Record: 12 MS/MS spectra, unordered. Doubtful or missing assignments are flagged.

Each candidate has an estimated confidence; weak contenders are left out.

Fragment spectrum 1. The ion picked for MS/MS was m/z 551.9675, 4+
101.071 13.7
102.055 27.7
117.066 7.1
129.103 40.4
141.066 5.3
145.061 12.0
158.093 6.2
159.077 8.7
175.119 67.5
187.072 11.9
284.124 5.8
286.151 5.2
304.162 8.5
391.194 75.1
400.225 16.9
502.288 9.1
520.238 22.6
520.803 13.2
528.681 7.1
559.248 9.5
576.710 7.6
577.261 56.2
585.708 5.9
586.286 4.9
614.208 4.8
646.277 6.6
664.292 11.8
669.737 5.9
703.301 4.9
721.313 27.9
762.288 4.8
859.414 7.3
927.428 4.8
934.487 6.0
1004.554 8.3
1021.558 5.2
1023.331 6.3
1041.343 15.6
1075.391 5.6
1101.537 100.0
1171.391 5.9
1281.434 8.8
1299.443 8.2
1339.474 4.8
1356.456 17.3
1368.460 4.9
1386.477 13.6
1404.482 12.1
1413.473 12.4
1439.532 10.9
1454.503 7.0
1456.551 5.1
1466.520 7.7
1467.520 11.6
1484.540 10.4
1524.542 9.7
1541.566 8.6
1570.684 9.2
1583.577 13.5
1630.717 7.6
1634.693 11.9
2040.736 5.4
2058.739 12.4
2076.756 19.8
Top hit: KGDVEGSQSQDEGEGSGESER with a calcium ion in place of two protons (+37.947 Da); the site is not settled - 0.90
Species: Homo sapiens
Neutral mass: 2203.841 Da
Peak labels: 391.194 y3, 175.119 y1, 577.261 y5, 721.313 y7, 102.055 immonium E, 520.238 y4, 2076.756 y20, 400.225 b4, 101.071 immonium Q, 1386.477 y13-H2O, 2058.739 y20-H2O, 1404.482 y13, 145.061 int GS, 187.072 int EG, 664.292 y6, 1467.520 b14-NH3, 1484.540 b14, 1524.542 b15-NH3, 559.248 y5-H2O, 159.077 int EG-CO, 1541.566 b15, 304.162 y2, 1299.443 y12-H2O, 1466.520 b14-H2O, 576.710 b11-NH3^2, 117.066 int GS-CO, 646.277 y6-H2O, 158.093 y1-NH3, 1171.391 y11-H2O, 669.737 b13-NH3^2, 284.124 b3-NH3, 286.151 y2-H2O, 1456.551 a14, 586.286 b6, 703.301 y7-H2O, 762.288 b15-H2O^2

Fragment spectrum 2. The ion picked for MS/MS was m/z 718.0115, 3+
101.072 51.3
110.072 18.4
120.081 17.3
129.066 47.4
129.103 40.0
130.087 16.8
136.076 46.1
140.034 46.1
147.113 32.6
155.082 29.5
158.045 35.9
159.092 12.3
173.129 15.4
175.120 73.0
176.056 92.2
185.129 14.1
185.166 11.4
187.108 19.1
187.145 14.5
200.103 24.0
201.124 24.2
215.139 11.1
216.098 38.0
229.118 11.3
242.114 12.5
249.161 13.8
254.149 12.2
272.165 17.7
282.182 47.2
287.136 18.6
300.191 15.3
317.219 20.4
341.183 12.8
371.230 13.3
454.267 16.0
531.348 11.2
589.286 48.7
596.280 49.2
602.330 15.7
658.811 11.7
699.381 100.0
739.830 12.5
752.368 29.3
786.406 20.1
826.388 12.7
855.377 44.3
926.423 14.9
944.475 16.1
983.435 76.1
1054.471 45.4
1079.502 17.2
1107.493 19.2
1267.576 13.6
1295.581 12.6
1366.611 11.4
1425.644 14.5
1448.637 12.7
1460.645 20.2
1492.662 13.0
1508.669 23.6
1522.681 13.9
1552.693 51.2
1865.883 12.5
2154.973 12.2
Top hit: GAASTLVPGVSETSASPGSPSVR plus a calcium ion in place of two protons (+37.947 Da), site not determined - 0.90
Species: Homo sapiens
Neutral mass: 2151.013 Da
Peak labels: 699.381 y7, 175.120 y1, 101.072 a2, 1552.693 y16, 129.066 b2, 200.103 b3, 786.406 y8, 1107.493 b12, 287.136 b4, 1079.502 a12, 944.475 y10, 602.330 y6, 341.183 y7-H2O^2, 826.388 y17^2, 1295.581 b14, 1865.883 y19, 242.114 int SPG, 254.149 int VPG, 1366.611 b15

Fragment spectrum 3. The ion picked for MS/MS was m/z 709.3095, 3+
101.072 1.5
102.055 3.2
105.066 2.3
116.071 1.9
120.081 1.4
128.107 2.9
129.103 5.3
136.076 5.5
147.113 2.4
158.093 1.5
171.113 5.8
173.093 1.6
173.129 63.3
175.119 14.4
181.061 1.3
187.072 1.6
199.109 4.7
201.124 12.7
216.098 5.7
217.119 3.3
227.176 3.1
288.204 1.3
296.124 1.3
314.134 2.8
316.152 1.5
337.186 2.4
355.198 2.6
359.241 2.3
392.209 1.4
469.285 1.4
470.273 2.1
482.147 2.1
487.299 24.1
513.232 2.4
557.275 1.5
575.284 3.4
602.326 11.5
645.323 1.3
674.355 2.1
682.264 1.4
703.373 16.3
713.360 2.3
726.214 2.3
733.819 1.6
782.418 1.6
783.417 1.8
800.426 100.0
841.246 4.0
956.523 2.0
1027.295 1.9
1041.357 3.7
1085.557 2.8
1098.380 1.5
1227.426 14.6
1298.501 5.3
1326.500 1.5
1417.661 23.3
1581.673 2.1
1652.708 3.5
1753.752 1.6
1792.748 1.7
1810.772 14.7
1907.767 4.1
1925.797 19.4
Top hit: SIDGTADDEDEGVPTDQAIR + a sodium ion in place of a proton (+21.982 Da) (site open) - 0.90
Species: Homo sapiens
Neutral mass: 2124.907 Da
Peak labels: 800.426 y7, 173.129 a2, 487.299 y4, 1925.797 y18, 703.373 y6, 1810.772 y17, 1227.426 b12, 175.119 y1, 201.124 b2, 602.326 y5, 171.113 int PT-CO, 1298.501 a13, 199.109 int PT, 1041.357 b10, 1652.708 y15, 102.055 immonium E, 1085.557 y10, 314.134 int PTD, 355.198 int GVPT, 513.232 int PTDQA, 359.241 y3, 1581.673 y14, 470.273 y4-NH3, 956.523 y9, 1792.748 y17-H2O, 1753.752 y16, 187.072 int AD, 173.093 int TA, 733.819 y13^2, 782.418 y7-H2O, 316.152 b3, 1326.500 b13, 101.072 immonium Q, 158.093 y1-NH3, 392.209 y7-NH3^2, 288.204 y2, 296.124 int PTD-H2O

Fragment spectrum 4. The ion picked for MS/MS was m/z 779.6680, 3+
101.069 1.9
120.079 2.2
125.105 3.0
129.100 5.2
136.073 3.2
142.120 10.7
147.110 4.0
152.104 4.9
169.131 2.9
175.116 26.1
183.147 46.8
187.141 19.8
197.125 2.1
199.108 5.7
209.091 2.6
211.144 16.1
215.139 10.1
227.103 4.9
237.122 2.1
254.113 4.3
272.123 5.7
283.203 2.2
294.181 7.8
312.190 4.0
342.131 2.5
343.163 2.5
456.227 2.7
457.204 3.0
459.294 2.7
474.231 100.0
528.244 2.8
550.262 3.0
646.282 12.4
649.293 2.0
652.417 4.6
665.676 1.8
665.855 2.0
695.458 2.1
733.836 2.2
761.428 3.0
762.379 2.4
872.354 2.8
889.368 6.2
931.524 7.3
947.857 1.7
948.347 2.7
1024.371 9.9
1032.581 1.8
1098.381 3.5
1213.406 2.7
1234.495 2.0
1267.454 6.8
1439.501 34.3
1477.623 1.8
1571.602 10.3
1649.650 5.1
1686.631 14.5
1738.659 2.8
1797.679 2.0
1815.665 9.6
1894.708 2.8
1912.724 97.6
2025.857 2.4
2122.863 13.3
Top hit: LTPLPEDNSMNVDQDGDPSDR plus a sodium ion in place of a proton (+21.982 Da), site not determined - 0.90
Species: Homo sapiens
Neutral mass: 2335.982 Da
Peak labels: 474.231 y4, 1912.724 y17, 175.116 y1, 187.141 a2, 211.144 int PL, 1686.631 y15, 2122.863 y19, 646.282 y6, 1571.602 y14, 215.139 b2, 1815.665 y16, 294.181 b3-H2O, 889.368 y8, 199.108 int TP, 227.103 int PE, 312.190 b3, 457.204 y4-NH3, 1894.708 y17-H2O, 948.347 y17-NH3^2, 209.091 int PE-H2O, 342.131 int PED, 947.857 y17-H2O^2

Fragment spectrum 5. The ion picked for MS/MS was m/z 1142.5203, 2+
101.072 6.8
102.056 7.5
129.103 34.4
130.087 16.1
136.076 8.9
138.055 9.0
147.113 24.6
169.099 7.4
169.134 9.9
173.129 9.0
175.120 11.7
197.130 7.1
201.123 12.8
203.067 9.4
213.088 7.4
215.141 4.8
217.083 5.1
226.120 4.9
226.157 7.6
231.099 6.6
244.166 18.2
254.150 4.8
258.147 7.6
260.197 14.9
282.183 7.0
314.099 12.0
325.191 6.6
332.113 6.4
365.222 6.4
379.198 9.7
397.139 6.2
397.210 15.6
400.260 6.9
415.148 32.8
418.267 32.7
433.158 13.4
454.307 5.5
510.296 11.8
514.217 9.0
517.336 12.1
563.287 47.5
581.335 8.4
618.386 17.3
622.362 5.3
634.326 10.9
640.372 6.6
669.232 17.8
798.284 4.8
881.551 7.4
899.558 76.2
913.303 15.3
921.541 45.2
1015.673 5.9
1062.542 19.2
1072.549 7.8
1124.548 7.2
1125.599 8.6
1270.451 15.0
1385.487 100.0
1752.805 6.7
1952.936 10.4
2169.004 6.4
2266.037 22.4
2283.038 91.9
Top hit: DSETVDEDEEVDPALTVGTIK, carrying a sodium ion in place of a proton (+21.982 Da) at an undetermined site - 0.90
Species: Homo sapiens
Neutral mass: 2283.026 Da
Peak labels: 1385.487 b12, 899.558 y9, 129.103 y1-H2O, 415.148 b4-H2O, 418.267 y4, 147.113 y1, 669.232 b6, 618.386 y6, 130.087 y1-NH3, 397.210 int DPAL, 913.303 b8, 1270.451 b11, 260.197 y2, 433.158 b4, 201.123 int TV, 517.336 y5, 314.099 b3-H2O, 1952.936 y18, 203.067 b2, 173.129 int TV-CO, 514.217 b5-H2O, 258.147 int TVG, 102.056 immonium E, 213.088 int DP, 169.099 int PA, 881.551 y9-H2O, 197.130 int LT-H2O, 282.183 int PAL, 400.260 y4-H2O, 1752.805 y16, 231.099 int ET, 2169.004 y20, 332.113 b3, 217.083 int SE, 215.141 int LT, 798.284 b7

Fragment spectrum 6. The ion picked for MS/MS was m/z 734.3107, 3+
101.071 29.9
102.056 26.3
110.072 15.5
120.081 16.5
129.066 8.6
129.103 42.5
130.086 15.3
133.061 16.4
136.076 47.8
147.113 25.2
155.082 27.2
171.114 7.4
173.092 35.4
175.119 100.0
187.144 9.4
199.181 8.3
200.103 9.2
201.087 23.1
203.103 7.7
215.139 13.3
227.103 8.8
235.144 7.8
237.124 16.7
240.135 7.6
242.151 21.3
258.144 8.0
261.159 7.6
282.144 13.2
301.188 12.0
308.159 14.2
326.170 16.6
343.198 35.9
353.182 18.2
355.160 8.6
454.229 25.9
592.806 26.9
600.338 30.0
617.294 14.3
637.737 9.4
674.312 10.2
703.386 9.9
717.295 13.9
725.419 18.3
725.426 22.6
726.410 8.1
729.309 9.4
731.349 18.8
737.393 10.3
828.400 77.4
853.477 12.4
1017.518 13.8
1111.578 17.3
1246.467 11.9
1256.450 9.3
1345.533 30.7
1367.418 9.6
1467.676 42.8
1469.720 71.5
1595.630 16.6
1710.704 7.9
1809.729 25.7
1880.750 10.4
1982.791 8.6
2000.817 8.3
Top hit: AENNSEVGASGYGVPGPTWDR plus a calcium ion in place of two protons (+37.947 Da), site not determined - 0.40; or something else - 0.60
Neutral mass: 2199.910 Da
Peak labels: 175.119 y1, 828.400 y7, 136.076 immonium Y, 173.092 a2, 102.056 immonium E, 201.087 b2, 731.349 y6, 353.182 int PGPT, 1256.450 b13-H2O

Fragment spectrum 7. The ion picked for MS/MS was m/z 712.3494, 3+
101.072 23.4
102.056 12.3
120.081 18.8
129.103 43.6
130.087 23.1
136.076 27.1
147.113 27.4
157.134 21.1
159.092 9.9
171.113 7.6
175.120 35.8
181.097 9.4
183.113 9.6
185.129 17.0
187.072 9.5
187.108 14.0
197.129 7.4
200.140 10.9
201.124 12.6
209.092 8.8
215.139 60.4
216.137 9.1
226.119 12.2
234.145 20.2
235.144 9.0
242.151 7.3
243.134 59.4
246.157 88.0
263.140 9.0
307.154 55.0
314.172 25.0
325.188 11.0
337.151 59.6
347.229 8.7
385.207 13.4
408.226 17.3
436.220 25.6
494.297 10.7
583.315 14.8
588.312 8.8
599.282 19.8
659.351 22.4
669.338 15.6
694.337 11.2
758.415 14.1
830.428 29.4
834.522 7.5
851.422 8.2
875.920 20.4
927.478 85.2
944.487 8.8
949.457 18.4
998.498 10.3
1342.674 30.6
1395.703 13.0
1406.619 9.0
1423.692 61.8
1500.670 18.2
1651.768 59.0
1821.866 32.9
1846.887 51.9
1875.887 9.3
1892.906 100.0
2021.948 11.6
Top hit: LEAAVTQAEQQGEVALNDAR, carrying a sodium ion in place of a proton (+21.982 Da) at an undetermined site - 0.90
Neutral mass: 2134.026 Da
Peak labels: 1892.906 y18, 246.157 y2, 215.139 a2, 243.134 b2, 1651.768 y15, 175.120 y1, 1821.866 y17, 314.172 b3, 101.072 immonium Q, 659.351 y6, 875.920 y16^2, 758.415 y7, 385.207 b4, 102.056 immonium E, 2021.948 y19, 181.097 y3^2, 1875.887 y18-NH3, 588.312 y5, 242.151 int AAV

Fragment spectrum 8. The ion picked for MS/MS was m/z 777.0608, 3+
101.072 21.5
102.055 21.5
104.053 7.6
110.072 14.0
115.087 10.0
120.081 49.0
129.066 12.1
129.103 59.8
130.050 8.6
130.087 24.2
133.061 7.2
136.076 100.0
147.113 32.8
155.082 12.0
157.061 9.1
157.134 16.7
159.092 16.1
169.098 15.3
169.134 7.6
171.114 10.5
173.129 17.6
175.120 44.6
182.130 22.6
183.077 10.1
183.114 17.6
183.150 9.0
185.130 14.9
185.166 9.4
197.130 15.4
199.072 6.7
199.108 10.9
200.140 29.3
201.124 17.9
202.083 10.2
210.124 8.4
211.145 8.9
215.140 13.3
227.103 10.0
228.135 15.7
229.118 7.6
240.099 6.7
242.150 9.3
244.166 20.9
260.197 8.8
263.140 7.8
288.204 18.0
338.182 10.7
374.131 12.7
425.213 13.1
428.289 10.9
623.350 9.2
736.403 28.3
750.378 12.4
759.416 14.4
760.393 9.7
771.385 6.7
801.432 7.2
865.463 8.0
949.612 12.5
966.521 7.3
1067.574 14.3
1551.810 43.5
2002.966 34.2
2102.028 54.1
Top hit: no confident match
Neutral mass: 2328.161 Da

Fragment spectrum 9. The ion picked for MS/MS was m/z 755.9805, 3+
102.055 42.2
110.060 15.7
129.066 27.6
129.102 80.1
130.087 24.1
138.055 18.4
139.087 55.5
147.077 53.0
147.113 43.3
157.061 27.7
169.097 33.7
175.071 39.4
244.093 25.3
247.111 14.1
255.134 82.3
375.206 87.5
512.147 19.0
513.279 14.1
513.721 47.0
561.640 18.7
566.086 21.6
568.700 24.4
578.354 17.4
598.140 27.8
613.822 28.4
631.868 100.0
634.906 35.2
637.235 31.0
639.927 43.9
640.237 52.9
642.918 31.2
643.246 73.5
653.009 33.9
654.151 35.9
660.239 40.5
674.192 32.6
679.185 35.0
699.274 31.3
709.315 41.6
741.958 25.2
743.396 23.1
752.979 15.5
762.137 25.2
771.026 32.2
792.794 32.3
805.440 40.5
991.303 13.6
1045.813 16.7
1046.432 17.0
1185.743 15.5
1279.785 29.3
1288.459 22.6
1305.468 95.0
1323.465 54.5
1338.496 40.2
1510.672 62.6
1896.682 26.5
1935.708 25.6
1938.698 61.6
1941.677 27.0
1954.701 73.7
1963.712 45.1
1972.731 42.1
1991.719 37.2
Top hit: SSSSEDSSSDEEEEQKKPMK plus a sodium ion in place of a proton (+21.982 Da), site not determined - 0.40; or something else - 0.60
Neutral mass: 2264.920 Da
Peak labels: 375.206 y3, 129.102 y1-H2O, 147.077 a2, 147.113 y1, 102.055 immonium E, 175.071 b2, 157.061 b2-H2O, 244.093 b3-H2O, 130.087 y1-NH3, 1046.432 y18^2, 991.303 b10

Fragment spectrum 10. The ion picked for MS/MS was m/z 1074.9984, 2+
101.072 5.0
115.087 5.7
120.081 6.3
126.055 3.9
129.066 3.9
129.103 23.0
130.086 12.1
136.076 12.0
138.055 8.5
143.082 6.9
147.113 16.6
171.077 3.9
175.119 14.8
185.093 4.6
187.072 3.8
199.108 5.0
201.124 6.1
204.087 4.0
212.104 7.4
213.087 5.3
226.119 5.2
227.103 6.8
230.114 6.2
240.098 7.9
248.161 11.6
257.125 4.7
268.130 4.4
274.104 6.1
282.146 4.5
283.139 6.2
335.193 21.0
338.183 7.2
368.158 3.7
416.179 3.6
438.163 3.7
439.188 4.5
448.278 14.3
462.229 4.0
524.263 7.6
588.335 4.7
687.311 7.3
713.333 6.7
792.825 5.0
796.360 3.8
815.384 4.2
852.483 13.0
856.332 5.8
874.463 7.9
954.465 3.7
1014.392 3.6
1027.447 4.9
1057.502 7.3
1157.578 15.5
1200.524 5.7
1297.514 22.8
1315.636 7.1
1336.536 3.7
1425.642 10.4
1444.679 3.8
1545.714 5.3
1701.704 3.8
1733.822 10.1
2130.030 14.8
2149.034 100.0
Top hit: AASADSTTEGTPADGFTVLSTK and a sodium ion in place of a proton (+21.982 Da), position not fixed by the fragments - 0.90
Species: Homo sapiens
Neutral mass: 2147.982 Da
Peak labels: 129.103 y1-H2O, 1297.514 b14, 335.193 y3, 147.113 y1, 448.278 y4, 852.483 y8, 130.086 y1-NH3, 248.161 y2, 1733.822 y17, 212.104 b3-H2O, 143.082 b2, 120.081 immonium F, 230.114 b3, 283.139 b4-H2O, 274.104 int SAD, 856.332 b9, 115.087 a2, 815.384 y16-NH3^2, 1444.679 y14, 1701.704 b18, 1336.536 b15-H2O, 416.179 b5, 1014.392 b11

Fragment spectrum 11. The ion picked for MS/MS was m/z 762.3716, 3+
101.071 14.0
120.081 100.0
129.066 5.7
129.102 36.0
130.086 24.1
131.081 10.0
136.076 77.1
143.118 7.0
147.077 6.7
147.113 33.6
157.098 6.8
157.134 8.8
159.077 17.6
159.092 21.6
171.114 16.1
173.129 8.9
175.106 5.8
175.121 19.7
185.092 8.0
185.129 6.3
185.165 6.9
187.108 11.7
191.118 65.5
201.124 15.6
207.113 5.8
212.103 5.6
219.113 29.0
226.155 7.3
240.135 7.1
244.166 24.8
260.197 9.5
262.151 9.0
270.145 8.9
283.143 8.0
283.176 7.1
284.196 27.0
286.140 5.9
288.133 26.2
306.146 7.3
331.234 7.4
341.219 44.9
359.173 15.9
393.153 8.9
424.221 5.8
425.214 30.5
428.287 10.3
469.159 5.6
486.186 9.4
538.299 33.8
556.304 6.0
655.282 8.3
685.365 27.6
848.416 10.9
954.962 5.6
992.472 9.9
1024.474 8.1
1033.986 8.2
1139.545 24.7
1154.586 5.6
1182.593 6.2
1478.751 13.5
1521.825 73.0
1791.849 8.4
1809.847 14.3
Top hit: AFSAVDTDGNGTINAQELGAALK + a sodium ion in place of a proton (+21.982 Da) (site open) - 0.40; or something else - 0.60
Neutral mass: 2284.093 Da
Peak labels: 120.081 immonium F, 191.118 a2, 129.102 y1-H2O, 147.113 y1, 219.113 b2, 288.133 b3-H2O, 130.086 y1-NH3, 359.173 b4-H2O, 1809.847 y18, 101.071 immonium Q, 260.197 y2, 1791.849 y18-H2O, 1033.986 y21^2, 331.234 y3, 306.146 b3, 954.962 y19^2

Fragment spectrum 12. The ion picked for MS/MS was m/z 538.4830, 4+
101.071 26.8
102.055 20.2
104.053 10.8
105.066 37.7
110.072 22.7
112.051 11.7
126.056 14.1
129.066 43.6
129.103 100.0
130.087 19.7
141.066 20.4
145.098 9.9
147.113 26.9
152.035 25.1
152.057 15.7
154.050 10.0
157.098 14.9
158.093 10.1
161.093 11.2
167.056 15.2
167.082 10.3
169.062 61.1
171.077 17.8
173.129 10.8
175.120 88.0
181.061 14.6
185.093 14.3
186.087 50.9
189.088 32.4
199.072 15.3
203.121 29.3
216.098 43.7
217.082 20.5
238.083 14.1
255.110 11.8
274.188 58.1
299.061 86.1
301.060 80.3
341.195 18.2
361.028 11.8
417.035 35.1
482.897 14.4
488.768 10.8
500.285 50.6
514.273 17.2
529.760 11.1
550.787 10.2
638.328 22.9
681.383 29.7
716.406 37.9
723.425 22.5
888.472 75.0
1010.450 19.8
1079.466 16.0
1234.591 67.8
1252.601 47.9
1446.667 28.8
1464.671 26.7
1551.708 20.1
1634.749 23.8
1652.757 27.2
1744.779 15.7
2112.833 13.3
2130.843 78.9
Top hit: GQSQTSPDHRSDTSS[+79.9663]PEVR - 0.50; or GQSQTSPDHRSDTS[+79.9663]SPEVR - 0.15; or GQSQTSPDHRS[+79.9663]DTSSPEVR - 0.10; or GQSQTS[+79.9663]PDHRSDTSSPEVR - 0.05; or something else - 0.20
Too few site-determining ions to place the modification firmly.
Species: Homo sapiens
Neutral mass: 2149.903 Da
Peak labels under the best match: 175.120 y1, 169.062 b2-NH3, 274.188 y2, 186.087 b2, 500.285 y4, 1252.601 y11-H3PO4, 1652.757 y15-H3PO4, 101.071 immonium Q, 1464.671 y13-H3PO4, 110.072 immonium H, 102.055 immonium E, 1551.708 y14-H3PO4, 255.110 b3-H2O, 158.093 a2

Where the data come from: Source species: Homo sapiens. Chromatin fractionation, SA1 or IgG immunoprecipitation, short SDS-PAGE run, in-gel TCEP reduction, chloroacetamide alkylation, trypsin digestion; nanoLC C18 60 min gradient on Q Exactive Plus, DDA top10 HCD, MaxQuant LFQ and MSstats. The enzyme used for digestion was trypsin. Processing: isotope clusters collapsed and converted to charge 1; other peaks left as measured.